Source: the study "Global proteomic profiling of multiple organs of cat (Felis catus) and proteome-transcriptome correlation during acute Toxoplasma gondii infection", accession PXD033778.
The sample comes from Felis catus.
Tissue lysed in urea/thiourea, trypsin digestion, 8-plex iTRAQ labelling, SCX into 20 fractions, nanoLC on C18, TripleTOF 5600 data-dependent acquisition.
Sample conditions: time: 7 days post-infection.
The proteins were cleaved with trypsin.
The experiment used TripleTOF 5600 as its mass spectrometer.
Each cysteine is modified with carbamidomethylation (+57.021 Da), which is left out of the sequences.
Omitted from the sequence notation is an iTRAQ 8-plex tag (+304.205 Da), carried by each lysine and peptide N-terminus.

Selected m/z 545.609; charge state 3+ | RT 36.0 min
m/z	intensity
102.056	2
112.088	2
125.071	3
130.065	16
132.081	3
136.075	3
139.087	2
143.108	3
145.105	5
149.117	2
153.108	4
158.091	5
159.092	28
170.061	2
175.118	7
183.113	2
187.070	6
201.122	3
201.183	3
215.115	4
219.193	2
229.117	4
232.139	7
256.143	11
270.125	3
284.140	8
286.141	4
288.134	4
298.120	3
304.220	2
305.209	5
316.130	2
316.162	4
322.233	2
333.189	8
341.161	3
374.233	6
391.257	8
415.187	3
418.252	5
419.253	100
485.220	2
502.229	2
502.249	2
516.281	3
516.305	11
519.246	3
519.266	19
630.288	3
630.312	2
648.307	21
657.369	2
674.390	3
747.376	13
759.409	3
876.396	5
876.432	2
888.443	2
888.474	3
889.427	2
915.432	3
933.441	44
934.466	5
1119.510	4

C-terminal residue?
Arginine, symbol R.

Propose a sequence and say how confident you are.
#1 NPWGEVEWTGR (confident)

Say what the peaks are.
y1 at 175.118; y2 at 232.139; y3 at 333.189; y4 at 519.266; y5 at 648.307; y6 at 747.376; y8 at 933.441; y9 at 1119.510; b1 at 419.253; b2 at 516.305; b4 at 759.409; b5 at 888.443; y1-NH3 at 158.091; y2-NH3 at 215.115; y3-NH3 at 316.162; y5-H2O at 630.288; y8-H2O at 915.432; a1 at 391.257; a3 at 674.390; int(GE) at 187.070; int(EV-CO) at 201.122; int(EV) at 229.117; int(PW-CO) at 256.143; int(WT-H2O) at 270.125; int(PW) at 284.140; int(GEV) at 286.141; int(WT) at 288.134; int(EW-H2O) at 298.120; int(EW) at 316.130; int(PWG) at 341.161; imm. E at 102.056; imm. R-NH3 at 112.088; imm. W at 159.092; whole tag at 305.209

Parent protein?
Calpain-2 catalytic subunit (CAPN2, A0ABI7WJN4), residues 286 to 296.